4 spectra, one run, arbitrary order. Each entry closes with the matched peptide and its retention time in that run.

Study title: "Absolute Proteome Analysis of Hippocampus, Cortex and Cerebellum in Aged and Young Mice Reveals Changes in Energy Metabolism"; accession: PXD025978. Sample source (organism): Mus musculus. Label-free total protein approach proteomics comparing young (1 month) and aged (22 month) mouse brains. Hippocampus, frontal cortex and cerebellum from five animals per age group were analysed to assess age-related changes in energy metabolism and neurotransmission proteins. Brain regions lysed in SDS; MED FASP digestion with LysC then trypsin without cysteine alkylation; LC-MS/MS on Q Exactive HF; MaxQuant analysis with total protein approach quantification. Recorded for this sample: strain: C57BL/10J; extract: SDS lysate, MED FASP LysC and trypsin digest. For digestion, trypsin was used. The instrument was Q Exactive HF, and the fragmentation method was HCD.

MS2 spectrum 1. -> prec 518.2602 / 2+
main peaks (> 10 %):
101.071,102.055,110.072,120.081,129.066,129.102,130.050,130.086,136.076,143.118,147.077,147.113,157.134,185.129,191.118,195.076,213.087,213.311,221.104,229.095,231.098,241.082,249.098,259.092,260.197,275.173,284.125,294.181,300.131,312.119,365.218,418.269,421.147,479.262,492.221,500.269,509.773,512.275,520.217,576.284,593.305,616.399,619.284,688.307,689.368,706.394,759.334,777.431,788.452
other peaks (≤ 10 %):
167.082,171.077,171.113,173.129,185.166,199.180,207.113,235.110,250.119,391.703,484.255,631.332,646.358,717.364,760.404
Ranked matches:
#1 EEALNNAFK	0.99
Fragment matches:
147.113  y1
294.181  y2
365.218  y3
479.262  y4
593.305  y5
706.394  y6
777.431  y7
259.092  b2
129.102  y1-H2O
130.086  y1-NH3
576.284  y5-NH3
689.368  y6-NH3
760.404  y7-NH3
241.082  b2-H2O
312.119  b3-H2O
102.055  a1
231.098  a2
157.134  AL-CO internal
185.129  AL internal
229.095  NN internal
300.131  NNA internal
120.081  Imm-F
Eluted at 44.2 min

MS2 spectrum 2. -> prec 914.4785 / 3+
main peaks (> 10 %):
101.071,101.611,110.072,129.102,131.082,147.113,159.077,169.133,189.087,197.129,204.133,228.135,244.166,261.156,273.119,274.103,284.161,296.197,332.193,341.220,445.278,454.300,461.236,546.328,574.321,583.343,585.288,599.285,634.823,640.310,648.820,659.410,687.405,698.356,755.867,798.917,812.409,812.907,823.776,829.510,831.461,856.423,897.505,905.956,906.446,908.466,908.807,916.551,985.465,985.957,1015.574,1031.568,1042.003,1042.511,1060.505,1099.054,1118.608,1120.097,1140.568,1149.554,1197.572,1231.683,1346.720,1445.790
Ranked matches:
#1 SADTQSISRNHVVDISDSGLITIAGGK	0.99
Fragment matches:
147.113  y1
204.133  y2
261.156  y3
131.082  y3 2+
332.193  y4
445.278  y5
546.328  y6
659.410  y7
829.510  y9
916.551  y10
1031.568  y11
1118.608  y12
1231.683  y13
1346.720  y14
1445.790  y15
1120.097  y22 2+
159.077  b2
274.103  b3
1060.505  b10
1197.572  b11
599.285  b11 2+
648.820  b12 2+
698.356  b13 2+
755.867  b14 2+
812.409  b15 2+
985.465  b19 2+
1042.003  b20 2+
129.102  y1-H2O
640.310  b12-NH3 2+
1140.568  b22-NH3 2+
908.466  parent-H2O 3+
908.807  parent-NH3 3+
101.071  Imm-Q
110.072  Imm-H
812.907  b15 2+ isotope
1042.511  b20 2+ isotope
Eluted at 79.0 min

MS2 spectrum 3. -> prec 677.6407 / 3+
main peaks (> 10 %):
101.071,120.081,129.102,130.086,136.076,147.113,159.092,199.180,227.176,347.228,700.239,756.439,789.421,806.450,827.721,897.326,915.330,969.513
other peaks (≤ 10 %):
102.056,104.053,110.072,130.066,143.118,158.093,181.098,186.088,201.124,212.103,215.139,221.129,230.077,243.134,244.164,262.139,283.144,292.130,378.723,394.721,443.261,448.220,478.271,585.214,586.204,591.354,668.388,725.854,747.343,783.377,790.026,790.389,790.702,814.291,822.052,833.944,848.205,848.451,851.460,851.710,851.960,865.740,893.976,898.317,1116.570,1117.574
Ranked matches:
#1 NPDEEDNTFYQSLMSLK	0.99
Fragment matches:
147.113  y1
347.228  y3
478.271  y4
591.354  y5
806.450  y7
969.513  y8
1116.570  y9
212.103  b2
585.214  b5
700.239  b6
814.291  b7
915.330  b8
129.102  y1-H2O
130.086  y1-NH3
789.421  y7-NH3
394.721  y7-H2O 2+
897.326  b8-H2O
898.317  b8-NH3
201.124  SL internal
230.077  DN internal
292.130  YQ internal
586.204  PDEED internal
101.071  Imm-Q
102.056  Imm-E
104.053  Imm-M
120.081  Imm-F
136.076  Imm-Y
1117.574  y9 isotope
Eluted at 100.4 min

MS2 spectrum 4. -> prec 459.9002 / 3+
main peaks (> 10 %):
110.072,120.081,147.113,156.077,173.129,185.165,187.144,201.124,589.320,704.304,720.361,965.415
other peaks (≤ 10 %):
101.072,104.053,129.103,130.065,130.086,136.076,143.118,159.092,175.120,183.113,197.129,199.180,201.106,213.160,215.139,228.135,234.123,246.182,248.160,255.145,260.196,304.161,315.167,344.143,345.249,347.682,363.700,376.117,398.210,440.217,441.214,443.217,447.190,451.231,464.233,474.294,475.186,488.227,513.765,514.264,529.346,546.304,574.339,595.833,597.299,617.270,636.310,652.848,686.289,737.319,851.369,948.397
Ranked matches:
#1 VLSLNFSECHTK	0.99
Fragment matches:
147.113  y1
248.160  y2
488.227  y4
617.270  y5
704.304  y6
851.369  y7
965.415  y8
213.160  b2
129.103  y1-H2O
130.086  y1-NH3
686.289  y6-H2O
344.143  y6-NH3 2+
185.165  a2
315.167  SLN internal
110.072  Imm-H
120.081  Imm-F
Likely co-fragmented peptide: SLMDEVVK [z=2] - b2 201.124, y2 246.182, y3 345.249, b4 447.190, y4 474.294, y5 589.320, y6 720.361
Eluted at 62.9 min